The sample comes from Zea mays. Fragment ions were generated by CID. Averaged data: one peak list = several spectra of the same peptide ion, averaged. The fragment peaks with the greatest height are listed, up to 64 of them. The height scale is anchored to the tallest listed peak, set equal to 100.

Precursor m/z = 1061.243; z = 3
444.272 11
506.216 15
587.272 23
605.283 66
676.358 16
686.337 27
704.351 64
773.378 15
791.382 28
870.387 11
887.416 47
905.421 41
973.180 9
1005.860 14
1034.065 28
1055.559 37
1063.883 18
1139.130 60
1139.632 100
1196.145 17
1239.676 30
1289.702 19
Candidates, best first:
- TFAADVVSNPLPAALTDVSYLHAASLLPVTK: 0.60
Fragment ions: 444.272 y4 | 1034.065 y20(2+) | 1139.130 y22(2+) | 1196.145 y23(2+) | 1239.676 y24(2+) | 506.216 b5 | 605.283 b6 | 704.351 b7 | 791.382 b8 | 905.421 b9 | 587.272 b6-H2O | 686.337 b7-H2O | 773.378 b8-H2O | 887.416 b9-H2O | 676.358 a7 | 1055.559 precursor-NH3(3+) | 1139.632 y22(2+) iso1